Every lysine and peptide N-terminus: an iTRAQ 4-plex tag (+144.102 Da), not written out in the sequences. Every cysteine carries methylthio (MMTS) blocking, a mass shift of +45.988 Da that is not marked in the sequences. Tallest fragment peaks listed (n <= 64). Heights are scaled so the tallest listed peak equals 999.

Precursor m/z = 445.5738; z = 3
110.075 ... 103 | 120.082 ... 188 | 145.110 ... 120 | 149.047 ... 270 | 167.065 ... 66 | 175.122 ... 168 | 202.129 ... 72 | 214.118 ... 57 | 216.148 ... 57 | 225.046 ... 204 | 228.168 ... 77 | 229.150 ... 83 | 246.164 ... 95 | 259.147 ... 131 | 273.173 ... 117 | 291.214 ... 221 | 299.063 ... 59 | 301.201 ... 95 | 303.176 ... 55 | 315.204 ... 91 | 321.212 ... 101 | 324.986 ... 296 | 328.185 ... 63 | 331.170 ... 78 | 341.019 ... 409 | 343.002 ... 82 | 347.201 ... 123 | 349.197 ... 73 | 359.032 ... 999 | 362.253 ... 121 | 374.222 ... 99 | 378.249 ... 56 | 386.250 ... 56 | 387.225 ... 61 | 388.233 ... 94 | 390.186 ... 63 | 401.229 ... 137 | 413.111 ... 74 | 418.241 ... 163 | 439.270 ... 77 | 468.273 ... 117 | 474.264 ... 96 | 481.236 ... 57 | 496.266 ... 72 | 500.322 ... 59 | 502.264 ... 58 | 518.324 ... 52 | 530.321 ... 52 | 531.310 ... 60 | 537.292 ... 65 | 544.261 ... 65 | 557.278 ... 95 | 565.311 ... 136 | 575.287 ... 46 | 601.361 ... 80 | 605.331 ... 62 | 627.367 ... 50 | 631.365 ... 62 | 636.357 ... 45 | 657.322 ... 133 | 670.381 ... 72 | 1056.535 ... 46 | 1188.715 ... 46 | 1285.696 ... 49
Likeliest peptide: QTAPDLFAATR [good, 90%]
Modifications: only the fixed ones
Chemical formula: C56[13C]3H95N16[15N]O18
Share of listed intensity explained: 15%
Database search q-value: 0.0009
Protein: Glutamine--fructose-6-phosphate aminotransferase [isomerizing] (glmS, B7JB81)
Residues: 138-148
Species: Acidithiobacillus ferrooxidans
Precursor neutral mass: 1333.700 Da
Residues whose order the peaks leave open: A3-D5, A9-R11
Assigned peaks:
347.201: y3 +ATR
418.241: y4 +A
565.311: y5 +F
273.173: b1 +Q
374.222: b2 +T
657.322: b5 +APD
120.082: imm. F
145.110: cleaved tag

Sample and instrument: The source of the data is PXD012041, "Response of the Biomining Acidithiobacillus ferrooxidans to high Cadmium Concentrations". Sample origin: Acidithiobacillus ferrooxidans ATCC 53993. Sample details: strain: ATCC 53993; material: cells; itraq mix: control (114), adapted to 100 mM CdSO4 (115), 60 min shock in 75 mM CdSO4 (116). The proteins underwent trypsin digestion. Mass spectrometer used: TripleTOF 5600.